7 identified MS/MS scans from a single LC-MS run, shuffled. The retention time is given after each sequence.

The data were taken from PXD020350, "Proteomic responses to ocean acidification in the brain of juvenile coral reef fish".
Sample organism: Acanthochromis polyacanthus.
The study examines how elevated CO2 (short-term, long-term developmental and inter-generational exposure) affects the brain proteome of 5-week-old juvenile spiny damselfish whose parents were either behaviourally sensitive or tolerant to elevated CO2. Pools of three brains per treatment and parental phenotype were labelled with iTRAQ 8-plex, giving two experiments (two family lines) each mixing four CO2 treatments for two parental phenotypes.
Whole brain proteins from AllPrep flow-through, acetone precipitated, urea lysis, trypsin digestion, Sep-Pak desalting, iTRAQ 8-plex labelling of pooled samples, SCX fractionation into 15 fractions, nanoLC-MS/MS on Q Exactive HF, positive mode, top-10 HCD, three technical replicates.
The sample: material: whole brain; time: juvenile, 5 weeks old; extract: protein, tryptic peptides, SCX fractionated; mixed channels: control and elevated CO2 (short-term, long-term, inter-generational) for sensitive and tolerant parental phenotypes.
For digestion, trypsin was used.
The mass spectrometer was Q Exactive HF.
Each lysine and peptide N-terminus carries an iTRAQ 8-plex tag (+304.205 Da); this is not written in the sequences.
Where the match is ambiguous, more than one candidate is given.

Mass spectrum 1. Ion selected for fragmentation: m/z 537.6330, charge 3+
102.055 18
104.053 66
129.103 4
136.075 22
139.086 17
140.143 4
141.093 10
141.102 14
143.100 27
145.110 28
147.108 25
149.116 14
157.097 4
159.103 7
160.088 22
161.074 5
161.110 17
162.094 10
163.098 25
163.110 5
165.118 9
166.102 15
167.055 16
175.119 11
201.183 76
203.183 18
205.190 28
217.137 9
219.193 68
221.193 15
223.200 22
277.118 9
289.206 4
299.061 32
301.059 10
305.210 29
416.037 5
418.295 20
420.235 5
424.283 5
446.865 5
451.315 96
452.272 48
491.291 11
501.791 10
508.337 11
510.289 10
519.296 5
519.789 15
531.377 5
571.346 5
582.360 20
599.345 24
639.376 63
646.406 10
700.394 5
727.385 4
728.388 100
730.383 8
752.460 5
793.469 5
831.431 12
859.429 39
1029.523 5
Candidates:
1) FFEMIGMK [99%]
Ion assignments: 102.055 -> immonium E | 104.053 -> immonium M | 305.210 -> whole tag | 424.283 -> a1 | 451.315 -> y1 | 571.346 -> a2 | 582.360 -> y2 | 599.345 -> b2 | 639.376 -> y3 | 700.394 -> a3 | 728.388 -> b3 | 752.460 -> y4 | 831.431 -> a4 | 859.429 -> b4 | 1029.523 -> b6
tR = 37.5 min

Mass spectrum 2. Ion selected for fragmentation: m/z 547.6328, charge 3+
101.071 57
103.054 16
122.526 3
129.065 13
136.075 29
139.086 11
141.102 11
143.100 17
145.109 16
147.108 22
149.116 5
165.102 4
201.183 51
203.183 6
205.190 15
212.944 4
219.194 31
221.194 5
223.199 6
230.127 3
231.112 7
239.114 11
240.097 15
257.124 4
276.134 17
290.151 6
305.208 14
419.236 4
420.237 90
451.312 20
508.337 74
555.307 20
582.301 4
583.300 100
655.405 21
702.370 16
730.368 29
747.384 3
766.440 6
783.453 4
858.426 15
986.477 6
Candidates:
1) DYFQQFGK [99%]
Ion assignments: 101.071 -> immonium Q | 136.075 -> immonium Y | 257.124 -> QQ internal | 276.134 -> FQ internal | 420.237 -> b1 | 451.312 -> y1 | 508.337 -> y2 | 555.307 -> a2 | 583.300 -> b2 | 655.405 -> y3 | 702.370 -> a3 | 730.368 -> b3 | 766.440 -> y4-NH3 | 858.426 -> b4 | 986.477 -> b5
tR = 25.2 min

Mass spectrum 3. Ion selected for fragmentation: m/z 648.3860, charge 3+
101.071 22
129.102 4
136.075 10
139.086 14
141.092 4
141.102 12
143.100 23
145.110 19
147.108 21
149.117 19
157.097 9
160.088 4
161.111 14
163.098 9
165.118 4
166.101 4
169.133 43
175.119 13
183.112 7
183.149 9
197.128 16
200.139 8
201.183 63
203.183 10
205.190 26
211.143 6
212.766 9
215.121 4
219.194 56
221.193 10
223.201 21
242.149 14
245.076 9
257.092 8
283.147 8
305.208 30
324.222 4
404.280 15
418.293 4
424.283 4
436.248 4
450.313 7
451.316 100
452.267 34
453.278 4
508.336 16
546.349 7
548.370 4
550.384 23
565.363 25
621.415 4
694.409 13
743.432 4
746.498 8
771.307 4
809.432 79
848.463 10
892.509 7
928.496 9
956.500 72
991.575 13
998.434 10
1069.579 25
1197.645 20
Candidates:
1) FIEDFLQVPVK [99%]
Ion assignments: 101.071 -> immonium Q | 324.222 -> y3(2+) | 424.283 -> a1 | 451.316 -> y1 | 550.384 -> y2 | 565.363 -> b2 | 694.409 -> b3 | 746.498 -> y4 | 809.432 -> b4 | 956.500 -> b5 | 1069.579 -> b6 | 1197.645 -> b7
tR = 40.3 min

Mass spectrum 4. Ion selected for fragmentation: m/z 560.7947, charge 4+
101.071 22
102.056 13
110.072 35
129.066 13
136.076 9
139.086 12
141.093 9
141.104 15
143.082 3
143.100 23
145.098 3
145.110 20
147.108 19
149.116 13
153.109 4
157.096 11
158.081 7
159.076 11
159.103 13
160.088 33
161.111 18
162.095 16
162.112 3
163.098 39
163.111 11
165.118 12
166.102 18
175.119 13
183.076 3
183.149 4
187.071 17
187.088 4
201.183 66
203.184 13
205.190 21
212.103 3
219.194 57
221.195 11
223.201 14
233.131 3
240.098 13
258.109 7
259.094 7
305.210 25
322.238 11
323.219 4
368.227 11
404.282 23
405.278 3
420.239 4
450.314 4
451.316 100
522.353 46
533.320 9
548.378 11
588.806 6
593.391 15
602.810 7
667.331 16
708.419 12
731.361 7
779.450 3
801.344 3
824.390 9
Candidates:
1) VEEDRDGVEQADAAK [99%]
Ion assignments: 101.071 -> immonium Q | 102.056 -> immonium E | 258.109 -> ADA internal | 305.210 -> whole tag | 404.282 -> b1 | 451.316 -> y1 | 522.353 -> y2 | 533.320 -> b2 | 593.391 -> y3 | 602.810 -> b8(2+) | 667.331 -> b9(2+) | 708.419 -> y4 | 731.361 -> b10(2+) | 779.450 -> y5 | 824.390 -> b12(2+)
tR = 14.3 min

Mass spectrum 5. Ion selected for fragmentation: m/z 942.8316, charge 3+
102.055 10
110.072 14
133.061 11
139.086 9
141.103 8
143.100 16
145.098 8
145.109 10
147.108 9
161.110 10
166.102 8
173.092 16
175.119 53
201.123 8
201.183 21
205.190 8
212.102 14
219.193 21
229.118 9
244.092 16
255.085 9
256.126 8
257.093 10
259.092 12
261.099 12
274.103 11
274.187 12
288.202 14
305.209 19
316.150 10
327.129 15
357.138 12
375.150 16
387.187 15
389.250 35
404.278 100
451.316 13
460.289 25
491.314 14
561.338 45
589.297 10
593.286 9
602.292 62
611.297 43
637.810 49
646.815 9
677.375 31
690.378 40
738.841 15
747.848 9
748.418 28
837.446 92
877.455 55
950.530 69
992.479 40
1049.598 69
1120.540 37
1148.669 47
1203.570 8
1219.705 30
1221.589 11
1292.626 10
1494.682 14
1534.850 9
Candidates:
1) VSADAEDQTASDLAVVLFETATLR [90%]
Ion assignments: 102.055 -> immonium E | 145.098 -> TA-CO internal | 173.092 -> TA internal | 175.119 -> y1 | 201.123 -> DL-CO internal | 229.118 -> DL internal | 244.092 -> DQ internal | 274.103 -> SAD internal | 288.202 -> y2 | 316.150 -> SDL internal | 375.150 -> TASD internal | 387.187 -> ASDL internal | 389.250 -> y3 | 404.278 -> b1 | 460.289 -> y4 | 491.314 -> b2 | 561.338 -> y5 | 677.375 -> b4 | 690.378 -> y6 | 748.418 -> b5 | 837.446 -> y7 | 877.455 -> b6 | 950.530 -> y8 | 992.479 -> b7 | 1049.598 -> y9 | 1120.540 -> b8 | 1148.669 -> y10 | 1203.570 -> b9-H2O | 1219.705 -> y11 | 1221.589 -> b9 | 1292.626 -> b10 | 1494.682 -> b12 | 1534.850 -> y14
tR = 45.7 min

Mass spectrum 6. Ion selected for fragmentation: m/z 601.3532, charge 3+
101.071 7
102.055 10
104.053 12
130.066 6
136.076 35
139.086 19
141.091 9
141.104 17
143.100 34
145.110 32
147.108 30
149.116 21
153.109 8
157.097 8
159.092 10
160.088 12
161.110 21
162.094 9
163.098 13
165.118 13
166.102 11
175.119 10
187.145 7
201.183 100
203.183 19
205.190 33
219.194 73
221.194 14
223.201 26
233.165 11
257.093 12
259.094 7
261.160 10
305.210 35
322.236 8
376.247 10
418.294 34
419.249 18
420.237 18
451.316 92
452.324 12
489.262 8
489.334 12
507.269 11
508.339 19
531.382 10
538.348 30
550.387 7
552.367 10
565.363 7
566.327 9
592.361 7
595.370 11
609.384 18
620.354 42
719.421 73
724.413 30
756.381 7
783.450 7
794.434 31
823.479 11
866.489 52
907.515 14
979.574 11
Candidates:
1) DSLVFLVDASK [99%]
Ion assignments: 305.210 -> whole tag | 420.237 -> b1 | 451.316 -> y1 | 489.262 -> b2-H2O | 507.269 -> b2 | 538.348 -> y2 | 592.361 -> a3 | 609.384 -> y3 | 620.354 -> b3 | 719.421 -> b4 | 724.413 -> y4 | 823.479 -> y5 | 866.489 -> b5 | 979.574 -> b6
tR = 33.1 min

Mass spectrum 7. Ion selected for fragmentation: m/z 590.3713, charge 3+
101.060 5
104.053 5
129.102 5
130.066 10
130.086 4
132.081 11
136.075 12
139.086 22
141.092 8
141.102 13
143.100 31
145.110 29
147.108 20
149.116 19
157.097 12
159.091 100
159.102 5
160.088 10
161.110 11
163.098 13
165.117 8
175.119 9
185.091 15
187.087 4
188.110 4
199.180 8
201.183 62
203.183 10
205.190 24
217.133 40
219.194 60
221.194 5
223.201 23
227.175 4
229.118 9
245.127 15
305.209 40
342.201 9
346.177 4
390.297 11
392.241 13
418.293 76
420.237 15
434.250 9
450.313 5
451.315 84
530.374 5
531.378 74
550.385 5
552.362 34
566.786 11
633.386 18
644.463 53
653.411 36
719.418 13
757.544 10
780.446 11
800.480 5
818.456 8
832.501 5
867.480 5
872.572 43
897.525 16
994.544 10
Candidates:
1) ILILDPFTTK [99%]
Ion assignments: 305.209 -> whole tag | 342.201 -> ILD internal | 390.297 -> a1 | 418.293 -> b1 | 451.315 -> y1 | 531.378 -> b2 | 552.362 -> y2 | 644.463 -> b3 | 653.411 -> y3 | 757.544 -> b4 | 800.480 -> y4 | 872.572 -> b5 | 897.525 -> y5 | 994.544 -> y6-H2O
tR = 39.1 min